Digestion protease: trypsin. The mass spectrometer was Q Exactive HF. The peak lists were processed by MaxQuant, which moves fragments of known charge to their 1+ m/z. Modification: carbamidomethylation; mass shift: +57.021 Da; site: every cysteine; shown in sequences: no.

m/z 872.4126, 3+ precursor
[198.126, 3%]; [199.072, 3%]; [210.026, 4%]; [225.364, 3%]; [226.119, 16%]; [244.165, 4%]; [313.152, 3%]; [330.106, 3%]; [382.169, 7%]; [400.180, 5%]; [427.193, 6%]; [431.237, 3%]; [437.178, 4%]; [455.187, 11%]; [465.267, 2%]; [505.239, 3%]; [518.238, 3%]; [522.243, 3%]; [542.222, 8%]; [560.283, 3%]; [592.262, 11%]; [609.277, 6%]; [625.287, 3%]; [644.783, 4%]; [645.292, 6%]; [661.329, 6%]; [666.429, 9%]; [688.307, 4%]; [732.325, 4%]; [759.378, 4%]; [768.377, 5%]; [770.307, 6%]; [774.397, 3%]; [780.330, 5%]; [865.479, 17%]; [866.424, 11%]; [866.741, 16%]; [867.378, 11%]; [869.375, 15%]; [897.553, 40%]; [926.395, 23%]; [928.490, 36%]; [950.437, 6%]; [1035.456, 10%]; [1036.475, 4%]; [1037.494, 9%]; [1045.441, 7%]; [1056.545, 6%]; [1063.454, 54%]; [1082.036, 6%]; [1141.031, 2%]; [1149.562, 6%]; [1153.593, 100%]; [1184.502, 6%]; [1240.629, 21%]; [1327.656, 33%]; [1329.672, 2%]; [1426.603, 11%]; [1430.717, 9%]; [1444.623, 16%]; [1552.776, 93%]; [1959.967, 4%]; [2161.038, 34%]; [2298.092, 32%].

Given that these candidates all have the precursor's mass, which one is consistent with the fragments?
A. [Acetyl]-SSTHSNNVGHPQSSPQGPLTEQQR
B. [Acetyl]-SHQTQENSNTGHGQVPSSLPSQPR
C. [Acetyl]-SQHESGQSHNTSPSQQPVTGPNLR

Answer: A, [Acetyl]-SSTHSNNVGHPQSSPQGPLTEQQR.

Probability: 0.99
Assignments: int(PQ-CO) at 198.13; b(2)-H2O at 199.07; int(PQ) at 226.12; int(PQS) at 313.15; int(PQSS) at 400.18; a(4) at 427.19; y(3) at 431.24; b(4)-H2O at 437.18; b(4) at 455.19; b(5) at 542.22; y(4) at 560.28; b(12) 2+ at 644.78; y(5) at 661.33; b(13) 2+ at 688.31; y(14)-NH3 2+ at 768.38; b(7) at 770.31; y(6) at 774.40; precursor-H2O 3+ at 866.42; precursor-NH3 3+ at 866.74; b(8) at 869.38; b(9) at 926.40; y(8) at 928.49; a(10) at 1035.46; y(19) 2+ at 1037.49; b(10)-H2O at 1045.44; y(9) at 1056.55; b(10) at 1063.45; y(21)-NH3 2+ at 1141.03; y(21) 2+ at 1149.56; y(10) at 1153.59; y(11) at 1240.63; y(12) at 1327.66; b(14)-H2O at 1444.62; y(14) at 1552.78; y(18) at 1959.97; y(20) at 2161.04; y(21) at 2298.09